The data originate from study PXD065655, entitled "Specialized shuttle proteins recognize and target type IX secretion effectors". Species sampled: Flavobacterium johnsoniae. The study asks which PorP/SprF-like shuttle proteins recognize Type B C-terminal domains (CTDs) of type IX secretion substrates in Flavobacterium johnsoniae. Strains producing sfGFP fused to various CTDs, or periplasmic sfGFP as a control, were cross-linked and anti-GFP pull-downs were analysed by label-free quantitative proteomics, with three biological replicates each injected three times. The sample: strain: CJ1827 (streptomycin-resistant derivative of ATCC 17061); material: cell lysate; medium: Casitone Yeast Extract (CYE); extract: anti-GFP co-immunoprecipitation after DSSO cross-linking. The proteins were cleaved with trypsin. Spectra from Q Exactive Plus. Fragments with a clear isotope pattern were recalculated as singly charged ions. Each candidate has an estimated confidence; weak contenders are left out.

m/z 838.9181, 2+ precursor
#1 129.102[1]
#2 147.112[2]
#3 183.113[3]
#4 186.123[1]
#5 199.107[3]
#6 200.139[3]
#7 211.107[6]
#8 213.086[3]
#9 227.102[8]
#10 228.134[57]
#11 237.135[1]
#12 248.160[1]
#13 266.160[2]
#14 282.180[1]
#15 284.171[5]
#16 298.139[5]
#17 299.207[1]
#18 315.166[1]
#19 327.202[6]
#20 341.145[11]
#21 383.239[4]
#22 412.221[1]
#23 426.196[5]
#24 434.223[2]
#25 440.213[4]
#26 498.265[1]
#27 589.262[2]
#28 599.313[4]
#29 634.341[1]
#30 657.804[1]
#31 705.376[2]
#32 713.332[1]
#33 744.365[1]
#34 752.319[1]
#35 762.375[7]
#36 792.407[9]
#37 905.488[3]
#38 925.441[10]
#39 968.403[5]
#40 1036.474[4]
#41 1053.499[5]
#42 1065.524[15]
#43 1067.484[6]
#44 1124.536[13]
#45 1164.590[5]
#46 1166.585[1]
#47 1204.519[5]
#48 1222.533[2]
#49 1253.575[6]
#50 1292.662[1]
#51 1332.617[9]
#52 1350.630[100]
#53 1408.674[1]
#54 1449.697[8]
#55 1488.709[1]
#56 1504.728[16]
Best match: LNVPEAQYYTDVHK, 0.99
Calculated monoisotopic mass: 1675.8206 Da | Precursor error: +0.6 ppm | Bond coverage: 12 of 13 | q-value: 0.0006 | Stretches of unproven order: L1-N2
Ions assigned:
m/z 147.112: y1
m/z 284.171: y2
m/z 383.239: y3
m/z 498.265: y4
m/z 599.313: y5
m/z 762.375: y6
m/z 925.441: y7
m/z 1053.499: y8
m/z 1124.536: y9
m/z 1253.575: y10
m/z 1350.630: y11
m/z 1449.697: y12
m/z 228.134: b2
m/z 327.202: b3
m/z 129.102: y1-18
m/z 266.160: y2-18
m/z 744.365: y6-18
m/z 1036.474: y8-17
m/z 1332.617: y11-18
m/z 211.107: b2-17
m/z 200.139: a2
m/z 299.207: a3
m/z 199.107: internal PE-28
m/z 227.102: internal PE
m/z 237.135: internal VH
m/z 298.139: internal PEA
m/z 426.196: internal PEAQ
m/z 440.213: internal NVPE
m/z 589.262: internal PEAQY
m/z 752.319: internal PEAQYY